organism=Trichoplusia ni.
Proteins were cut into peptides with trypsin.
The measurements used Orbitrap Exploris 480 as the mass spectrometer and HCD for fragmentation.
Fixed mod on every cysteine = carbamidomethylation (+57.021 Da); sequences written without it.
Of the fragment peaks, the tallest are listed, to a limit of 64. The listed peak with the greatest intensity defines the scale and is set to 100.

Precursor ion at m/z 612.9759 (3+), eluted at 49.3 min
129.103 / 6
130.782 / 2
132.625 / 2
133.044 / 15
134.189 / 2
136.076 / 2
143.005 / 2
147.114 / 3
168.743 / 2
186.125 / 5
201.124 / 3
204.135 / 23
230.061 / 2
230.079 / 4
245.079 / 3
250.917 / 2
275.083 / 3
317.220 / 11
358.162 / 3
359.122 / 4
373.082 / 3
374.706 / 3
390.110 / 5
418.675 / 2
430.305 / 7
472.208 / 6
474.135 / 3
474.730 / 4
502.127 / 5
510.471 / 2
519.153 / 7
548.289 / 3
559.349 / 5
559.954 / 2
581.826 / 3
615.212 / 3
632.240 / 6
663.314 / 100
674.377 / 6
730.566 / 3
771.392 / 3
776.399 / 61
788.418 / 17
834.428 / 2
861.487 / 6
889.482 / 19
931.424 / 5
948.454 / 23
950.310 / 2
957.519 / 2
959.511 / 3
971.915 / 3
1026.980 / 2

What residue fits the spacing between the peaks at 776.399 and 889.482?
They sit 113.083 apart, and that matches leucine or isoleucine (L/I) (residue mass 113.084).

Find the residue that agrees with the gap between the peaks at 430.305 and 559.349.
The match is glutamate (E): gap 129.044, residue mass 129.043.

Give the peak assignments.
y1	147.114
y2	204.135
y3	317.220
y4	430.305
y5	559.349
y6	674.377
y7	788.418
y8	948.454
y8++	474.730
b4	548.289
b5	663.314
b6	776.399
b7	889.482
y1-H2O	129.103
y2-H2O	186.125
y7-NH3	771.392
y8-NH3	931.424
a7	861.487
int(ND)	230.079
int(DE)	245.079
int(CN)	275.083
int(DEL)	358.162
int(NDE)	359.122
int(CND)	390.110
int(NDEL)	472.208
int(CNDE)	519.153
immonium C(cam)	133.044
immonium Y	136.076

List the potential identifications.
YRDIDILCNDELLGK 99%

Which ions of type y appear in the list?
y1, y2, y3, y4, y5, y6, y7 and y8.